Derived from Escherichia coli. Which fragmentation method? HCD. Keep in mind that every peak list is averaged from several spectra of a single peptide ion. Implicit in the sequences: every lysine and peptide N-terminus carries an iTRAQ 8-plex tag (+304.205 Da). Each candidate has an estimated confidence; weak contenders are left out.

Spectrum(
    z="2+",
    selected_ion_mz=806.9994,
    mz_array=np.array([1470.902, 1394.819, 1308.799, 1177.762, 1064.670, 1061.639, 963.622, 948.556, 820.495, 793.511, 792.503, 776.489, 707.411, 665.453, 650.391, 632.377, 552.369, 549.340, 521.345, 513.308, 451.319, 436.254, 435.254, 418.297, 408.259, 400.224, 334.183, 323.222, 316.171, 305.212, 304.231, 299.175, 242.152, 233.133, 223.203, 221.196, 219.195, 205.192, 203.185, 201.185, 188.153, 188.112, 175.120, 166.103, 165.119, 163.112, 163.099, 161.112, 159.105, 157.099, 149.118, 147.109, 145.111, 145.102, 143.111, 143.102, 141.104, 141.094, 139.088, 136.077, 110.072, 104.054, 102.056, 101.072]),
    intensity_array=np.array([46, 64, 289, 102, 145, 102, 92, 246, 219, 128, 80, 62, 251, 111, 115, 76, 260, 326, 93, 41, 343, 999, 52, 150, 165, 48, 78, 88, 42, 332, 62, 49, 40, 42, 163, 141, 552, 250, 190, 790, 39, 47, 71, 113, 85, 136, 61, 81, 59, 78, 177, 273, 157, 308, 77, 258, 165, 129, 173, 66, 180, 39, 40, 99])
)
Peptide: MITGIQITK
Match confidence: 99%
Lower-ranked matches: none found
Modified residues: only the fixed ones
Theoretical neutral mass: 1611.9843 Da
Source protein: Autonomous glycyl radical cofactor (grcA, P68066)
Protein positions: 1-9
Taxon: Escherichia coli
Order taken from the database: none
Peak annotations: y(1)+ at 451.319, y(2)+ at 552.369, y(3)+ at 665.453, y(4)+ at 793.511, y(6)+ at 963.622, y(7)+ at 1064.670, y(8)+ at 1177.762, b(1)+ at 436.254, b(2)+ at 549.340, b(3)+ at 650.391, b(4)+ at 707.411, b(5)+ at 820.495, b(6)+ at 948.556, b(7)+ at 1061.639, y(4)-NH3+ at 776.489, b(3)-H2O+ at 632.377, a(1)+ at 408.259, a(2)+ at 521.345, a(5)+ at 792.503, int GIQ at 299.175, int TGIQ at 400.224, imm. Q at 101.072, imm. M at 104.054, intact tag at 305.212